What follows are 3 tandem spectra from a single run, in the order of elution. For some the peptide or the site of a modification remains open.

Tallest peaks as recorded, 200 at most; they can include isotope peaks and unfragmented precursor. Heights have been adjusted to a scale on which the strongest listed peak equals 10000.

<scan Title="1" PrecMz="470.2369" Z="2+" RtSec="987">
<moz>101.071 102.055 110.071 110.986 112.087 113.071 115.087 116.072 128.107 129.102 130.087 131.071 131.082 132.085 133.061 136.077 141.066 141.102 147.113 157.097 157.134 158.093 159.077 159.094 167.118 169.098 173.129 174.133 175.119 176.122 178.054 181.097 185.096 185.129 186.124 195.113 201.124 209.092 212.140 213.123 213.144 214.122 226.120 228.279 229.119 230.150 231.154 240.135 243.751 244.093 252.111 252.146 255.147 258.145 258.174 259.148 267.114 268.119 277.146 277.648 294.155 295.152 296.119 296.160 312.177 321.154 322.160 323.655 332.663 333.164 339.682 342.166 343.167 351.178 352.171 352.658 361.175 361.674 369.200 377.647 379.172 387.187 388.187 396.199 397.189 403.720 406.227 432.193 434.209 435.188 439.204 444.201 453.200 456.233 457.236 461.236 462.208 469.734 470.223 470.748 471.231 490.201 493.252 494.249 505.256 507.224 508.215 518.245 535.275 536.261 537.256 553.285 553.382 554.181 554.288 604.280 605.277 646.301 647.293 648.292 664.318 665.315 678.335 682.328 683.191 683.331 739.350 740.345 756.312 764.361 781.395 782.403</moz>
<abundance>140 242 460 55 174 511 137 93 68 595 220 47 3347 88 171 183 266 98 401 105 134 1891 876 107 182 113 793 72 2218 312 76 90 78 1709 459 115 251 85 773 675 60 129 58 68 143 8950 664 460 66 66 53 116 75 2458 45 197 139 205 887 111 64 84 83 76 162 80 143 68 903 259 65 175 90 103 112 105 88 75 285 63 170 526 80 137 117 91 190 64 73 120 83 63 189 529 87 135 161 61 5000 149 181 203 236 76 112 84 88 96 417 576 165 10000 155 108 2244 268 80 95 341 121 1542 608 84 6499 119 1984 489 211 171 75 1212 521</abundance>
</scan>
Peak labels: 175.119 = y1 | 312.177 = y2 | 369.200 = y3 | 456.233 = y4 | 553.285 = y5 | 277.146 = y5++ | 682.328 = y6 | 781.395 = y7 | 159.077 = b1 | 258.145 = b2 | 387.187 = b3 | 158.093 = y1-NH3 | 295.152 = y2-NH3 | 352.171 = y3-NH3 | 439.204 = y4-NH3 | 535.275 = y5-H2O | 536.261 = y5-NH3 | 664.318 = y6-H2O | 332.663 = y6-H2O++ | 240.135 = b2-H2O | 131.082 = a1 | 230.150 = a2 | 461.236 = parent-H2O++ | 201.124 = internal VE-CO | 229.119 = internal VE | 379.172 = internal PSGH | 102.055 = imm. E | 110.071 = imm. H | 112.087 = imm. R-NH3 | 132.085 = a1 iso1 | 159.094 = y1-NH3 iso1 | 176.122 = y1 iso1 | 231.154 = a2 iso1 | 259.148 = b2 iso1 | 277.648 = y5++ iso1 | 333.164 = y6-H2O++ iso1 | 388.187 = b3 iso1 | 457.236 = y4 iso1 | 554.288 = y5 iso1 | 665.315 = y6-H2O iso1 | 683.331 = y6 iso1 | 782.403 = y7 iso1
Best match: [+57.0215]-TVEPSGHR
Assignment confidence: fairly high, 90%
Molecular formula: C38H62N14O14
Monoisotopic mass: 938.4570 Da
Observed mass: 938.459 Da

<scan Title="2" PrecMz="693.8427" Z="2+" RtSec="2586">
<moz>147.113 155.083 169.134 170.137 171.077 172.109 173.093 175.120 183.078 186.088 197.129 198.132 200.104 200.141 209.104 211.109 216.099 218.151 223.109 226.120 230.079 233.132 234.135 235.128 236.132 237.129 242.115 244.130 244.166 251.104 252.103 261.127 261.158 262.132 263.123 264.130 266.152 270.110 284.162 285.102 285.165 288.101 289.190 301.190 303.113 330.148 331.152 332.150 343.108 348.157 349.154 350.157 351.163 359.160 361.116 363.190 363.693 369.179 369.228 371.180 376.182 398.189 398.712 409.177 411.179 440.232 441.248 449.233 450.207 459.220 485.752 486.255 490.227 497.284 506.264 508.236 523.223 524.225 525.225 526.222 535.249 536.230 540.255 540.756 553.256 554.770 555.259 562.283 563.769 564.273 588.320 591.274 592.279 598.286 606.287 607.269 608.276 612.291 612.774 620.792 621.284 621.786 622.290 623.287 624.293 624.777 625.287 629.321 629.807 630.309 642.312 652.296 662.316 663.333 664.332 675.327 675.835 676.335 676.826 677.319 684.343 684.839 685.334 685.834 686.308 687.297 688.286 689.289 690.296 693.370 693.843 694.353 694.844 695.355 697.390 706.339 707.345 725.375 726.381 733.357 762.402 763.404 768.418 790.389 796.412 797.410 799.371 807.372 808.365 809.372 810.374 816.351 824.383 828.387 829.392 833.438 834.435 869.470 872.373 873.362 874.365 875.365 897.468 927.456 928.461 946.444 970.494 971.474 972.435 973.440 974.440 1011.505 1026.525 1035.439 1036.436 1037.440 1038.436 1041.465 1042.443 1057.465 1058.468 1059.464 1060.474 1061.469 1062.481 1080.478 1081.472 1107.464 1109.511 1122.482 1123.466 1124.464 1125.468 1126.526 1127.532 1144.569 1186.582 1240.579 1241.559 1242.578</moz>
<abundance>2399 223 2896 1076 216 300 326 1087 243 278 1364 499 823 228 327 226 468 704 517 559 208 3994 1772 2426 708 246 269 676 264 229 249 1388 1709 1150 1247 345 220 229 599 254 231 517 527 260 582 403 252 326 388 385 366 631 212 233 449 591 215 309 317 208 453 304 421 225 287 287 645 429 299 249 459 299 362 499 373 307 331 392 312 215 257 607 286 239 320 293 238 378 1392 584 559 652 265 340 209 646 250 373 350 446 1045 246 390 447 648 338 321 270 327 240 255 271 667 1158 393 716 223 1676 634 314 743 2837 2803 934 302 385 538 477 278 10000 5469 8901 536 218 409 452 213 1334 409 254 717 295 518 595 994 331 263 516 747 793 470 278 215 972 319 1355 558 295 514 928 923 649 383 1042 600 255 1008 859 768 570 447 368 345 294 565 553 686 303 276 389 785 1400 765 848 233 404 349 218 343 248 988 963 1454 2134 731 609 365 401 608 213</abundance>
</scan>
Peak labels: 147.113 = y1 | 261.158 = y2 | 376.182 = y3 | 490.227 = y4 | 591.274 = y5 | 662.316 = y6 | 799.371 = y7 | 946.444 = y8 | 441.248 = b3 | 588.320 = b4 | 725.375 = b5 | 363.190 = b5++ | 796.412 = b6 | 398.712 = b6++ | 897.468 = b7 | 449.233 = b7++ | 1011.505 = b8 | 506.264 = b8++ | 1126.526 = b9 | 563.769 = b9++ | 1240.579 = b10 | 620.792 = b10++ | 244.130 = y2-NH3 | 359.160 = y3-NH3 | 1057.465 = y9-H2O | 1058.468 = y9-NH3 | 440.232 = b7-H2O++ | 1109.511 = b9-NH3 | 554.770 = b9-H2O++ | 555.259 = b9-NH3++ | 768.418 = a6 | 869.470 = a7 | 684.839 = parent-H2O++ | 693.843 = parent++ | 363.693 = b5++ iso1 | 564.273 = b9++ iso1 | 592.279 = y5 iso1 | 685.334 = parent-H2O++ iso1 | 685.834 = parent-H2O++ iso2 | 726.381 = b5 iso1 | 797.410 = b6 iso1 | 1127.532 = b9 iso1
Best match: [+42.0106]-RLEFHATNDNK
Assignment confidence: very low, 35%
Other candidates: anything else, medium, 65%
Observed mass: 1385.671 Da

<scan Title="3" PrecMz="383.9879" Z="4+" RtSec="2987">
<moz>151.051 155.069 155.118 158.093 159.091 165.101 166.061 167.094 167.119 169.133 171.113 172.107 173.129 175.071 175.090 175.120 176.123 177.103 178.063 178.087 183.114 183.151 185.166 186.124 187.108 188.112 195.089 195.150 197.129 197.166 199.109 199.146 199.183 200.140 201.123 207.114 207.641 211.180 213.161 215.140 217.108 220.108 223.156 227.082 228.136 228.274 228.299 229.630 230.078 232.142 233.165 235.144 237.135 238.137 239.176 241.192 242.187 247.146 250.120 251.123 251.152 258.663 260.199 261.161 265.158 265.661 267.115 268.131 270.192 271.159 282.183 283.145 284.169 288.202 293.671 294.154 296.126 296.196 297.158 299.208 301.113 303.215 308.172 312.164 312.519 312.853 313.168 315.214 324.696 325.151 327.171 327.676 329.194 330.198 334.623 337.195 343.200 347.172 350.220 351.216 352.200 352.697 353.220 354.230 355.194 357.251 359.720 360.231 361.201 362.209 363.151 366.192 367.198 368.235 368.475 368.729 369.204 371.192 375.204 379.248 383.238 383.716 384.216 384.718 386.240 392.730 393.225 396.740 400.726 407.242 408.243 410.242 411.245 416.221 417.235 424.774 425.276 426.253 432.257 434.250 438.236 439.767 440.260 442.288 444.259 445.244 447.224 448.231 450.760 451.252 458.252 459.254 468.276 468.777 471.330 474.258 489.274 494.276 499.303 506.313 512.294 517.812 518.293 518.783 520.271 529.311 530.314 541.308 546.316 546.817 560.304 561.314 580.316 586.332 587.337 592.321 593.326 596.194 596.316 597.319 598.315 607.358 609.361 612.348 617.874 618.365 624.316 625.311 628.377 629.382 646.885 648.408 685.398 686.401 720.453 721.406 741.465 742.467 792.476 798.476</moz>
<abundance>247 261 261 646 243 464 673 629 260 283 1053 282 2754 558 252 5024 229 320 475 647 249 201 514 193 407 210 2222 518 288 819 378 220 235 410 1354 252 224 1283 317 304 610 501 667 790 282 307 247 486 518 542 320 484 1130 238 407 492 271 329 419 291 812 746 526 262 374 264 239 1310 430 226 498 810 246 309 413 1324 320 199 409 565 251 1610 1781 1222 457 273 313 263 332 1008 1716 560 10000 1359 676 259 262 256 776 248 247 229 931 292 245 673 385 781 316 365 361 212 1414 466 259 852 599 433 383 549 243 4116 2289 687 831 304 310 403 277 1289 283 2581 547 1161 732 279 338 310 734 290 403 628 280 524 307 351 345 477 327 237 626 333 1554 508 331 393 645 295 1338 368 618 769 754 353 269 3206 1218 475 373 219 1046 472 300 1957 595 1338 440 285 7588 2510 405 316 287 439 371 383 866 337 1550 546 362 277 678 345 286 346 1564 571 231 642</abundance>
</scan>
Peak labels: 175.120 = y1 | 303.215 = y2 | 432.257 = y3 | 529.311 = y4 | 265.158 = y4++ | 628.377 = y5 | 741.465 = y6 | 439.767 = y7++ | 468.276 = y8++ | 312.519 = y8+++ | 517.812 = y9++ | 617.874 = y11++ | 299.208 = b2 | 386.240 = b3 | 792.476 = b7 | 396.740 = b7++ | 158.093 = y1-NH3 | 609.361 = y11-NH3++ | 282.183 = b2-NH3 | 368.235 = b3-H2O | 607.358 = b11-NH3++ | 294.154 = internal VGH | 308.172 = internal GHL | 350.220 = internal HLV | 407.242 = internal IVGH | 176.123 = y1 iso1 | 265.661 = y4++ iso1 | 312.853 = y8+++ iso1 | 408.243 = internal IVGH iso1 | 468.777 = y8++ iso1 | 530.314 = y4 iso1 | 629.382 = y5 iso1 | 742.467 = y6 iso1
Best match: K[+57.0215]LSIVGHLVPEKR
Assignment confidence: low, 45%
Other candidates: [+57.0215]-KLSIVGHLVPEKR, very low, 30%; anything else, very low, 25%
The fragments leave the site open.
Observed mass: 1531.922 Da

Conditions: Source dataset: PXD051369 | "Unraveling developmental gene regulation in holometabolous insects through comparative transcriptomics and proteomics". The material is from Bombyx mori. Developmental time course of the silkworm Bombyx mori covering egg, larval, pupal and adult stages, profiled by paired proteomics and 3' RNA-seq from the same whole-animal samples. Five pooled replicates per timepoint were measured by label-free single-shot proteomics to characterise stage-specific protein dynamics and compare them with transcripts and with Drosophila melanogaster. Recorded for this sample: material: whole animal; time: pupa, day 3 post-pupation; stage: pupa. Proteins were subjected to digestion with trypsin. Run on Orbitrap Exploris 480, fragmented with HCD.